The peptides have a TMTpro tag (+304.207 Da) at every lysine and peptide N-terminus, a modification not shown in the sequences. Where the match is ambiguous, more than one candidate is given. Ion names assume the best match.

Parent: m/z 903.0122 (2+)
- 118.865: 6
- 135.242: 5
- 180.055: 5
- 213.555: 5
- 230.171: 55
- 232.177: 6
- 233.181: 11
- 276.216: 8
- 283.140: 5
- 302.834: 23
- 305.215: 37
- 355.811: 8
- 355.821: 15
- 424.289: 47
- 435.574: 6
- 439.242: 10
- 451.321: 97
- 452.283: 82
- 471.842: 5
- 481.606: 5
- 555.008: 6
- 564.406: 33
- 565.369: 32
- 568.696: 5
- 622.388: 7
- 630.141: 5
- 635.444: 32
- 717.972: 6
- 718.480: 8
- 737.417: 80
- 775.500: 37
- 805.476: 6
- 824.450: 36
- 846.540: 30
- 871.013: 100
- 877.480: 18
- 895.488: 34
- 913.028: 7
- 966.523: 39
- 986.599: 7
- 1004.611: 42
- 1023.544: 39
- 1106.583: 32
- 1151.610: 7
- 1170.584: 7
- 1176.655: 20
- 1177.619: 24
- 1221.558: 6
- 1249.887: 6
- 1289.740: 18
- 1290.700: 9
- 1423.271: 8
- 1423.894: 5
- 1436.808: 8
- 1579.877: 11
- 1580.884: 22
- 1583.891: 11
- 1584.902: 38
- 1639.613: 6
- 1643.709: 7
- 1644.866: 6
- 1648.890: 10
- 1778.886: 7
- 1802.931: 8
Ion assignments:
y1: 451.321
y2: 564.406
y3: 635.444
b1: 452.283
b2: 565.369
b3: 622.388
b4: 737.417
b5: 824.450
b6: 895.488
b7: 966.523
b8: 1023.544
b9: 1170.584
y4-CH4SO: 718.480
y5-CH4SO: 775.500
y6-CH4SO: 846.540
y8-CH4SO: 1004.611
y10-CH4SO: 1176.655
y11-CH4SO: 1289.740
b6-H2O: 877.480
b9-CH4SO: 1106.583
b10-CH4SO: 1177.619
b11-CH4SO: 1290.700
a1: 424.289
parent-CH4SO^2: 871.013
cleaved tag: 305.215
ID: FLGDSAAGM(ox)AIK, secure
Chemical formula: C68[13C]14H135N15[15N]4O23S; Precursor error: +2.7 ppm; Cleavages seen: 11 of 11; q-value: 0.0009; Source protein: Hypoxia up-regulated protein 1 (Hyou1, Q9JKR6); Taxon: Mus musculus; Precursor neutral mass: 1804.010 Da; Order not shown by the fragments: none

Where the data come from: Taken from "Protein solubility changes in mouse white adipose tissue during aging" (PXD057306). Derived from Mus musculus. Recorded for this sample: run type: fraction series; material: white adipose tissue; fraction: basic pH reverse phase fraction 40. Proteolysis was carried out with trypsin. Spectra were recorded on Q Exactive HF using HCD fragmentation.